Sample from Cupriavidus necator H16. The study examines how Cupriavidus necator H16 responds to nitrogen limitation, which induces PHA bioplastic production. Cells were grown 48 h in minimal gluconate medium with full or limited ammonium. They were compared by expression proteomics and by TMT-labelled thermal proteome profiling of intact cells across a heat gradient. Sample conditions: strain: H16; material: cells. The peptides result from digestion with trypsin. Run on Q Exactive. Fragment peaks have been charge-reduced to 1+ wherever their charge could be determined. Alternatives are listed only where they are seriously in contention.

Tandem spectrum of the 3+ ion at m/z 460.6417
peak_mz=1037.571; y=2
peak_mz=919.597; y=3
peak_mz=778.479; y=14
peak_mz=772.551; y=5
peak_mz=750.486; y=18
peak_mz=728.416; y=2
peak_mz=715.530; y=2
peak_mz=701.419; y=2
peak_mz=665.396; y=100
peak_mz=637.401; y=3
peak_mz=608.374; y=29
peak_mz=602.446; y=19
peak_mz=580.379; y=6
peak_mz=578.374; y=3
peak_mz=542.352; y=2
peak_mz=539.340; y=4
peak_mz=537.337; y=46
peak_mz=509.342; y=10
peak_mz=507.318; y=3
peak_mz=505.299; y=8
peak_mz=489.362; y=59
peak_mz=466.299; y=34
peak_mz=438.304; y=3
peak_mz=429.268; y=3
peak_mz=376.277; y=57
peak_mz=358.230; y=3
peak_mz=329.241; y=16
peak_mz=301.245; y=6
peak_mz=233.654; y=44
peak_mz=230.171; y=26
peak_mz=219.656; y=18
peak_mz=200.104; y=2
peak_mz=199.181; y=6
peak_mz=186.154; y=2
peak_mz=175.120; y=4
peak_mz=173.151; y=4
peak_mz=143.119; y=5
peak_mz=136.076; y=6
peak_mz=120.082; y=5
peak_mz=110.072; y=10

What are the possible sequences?
(tmt)-VHAAGLIIK(tmt)
Probability correct: 0.99

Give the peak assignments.
376.277 (y1) | 489.362 (y2) | 602.446 (y3) | 715.530 (y4) | 772.551 (y5) | 329.241 (b1) | 466.299 (b2) | 233.654 (b2(2+)) | 537.337 (b3) | 608.374 (b4) | 665.396 (b5) | 778.479 (b6) | 301.245 (a1) | 438.304 (a2) | 509.342 (a3) | 580.379 (a4) | 637.401 (a5) | 750.486 (a6) | 200.104 (internal-AAG) | 110.072 (imm H) | 230.171 (cleaved tag)

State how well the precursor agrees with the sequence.
The error is -2.4 ppm, given a calculated m/z of 460.6428.

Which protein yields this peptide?
Carbamoyl phosphate synthase small chain (carA, Q0K8X8), residues 78 to 86.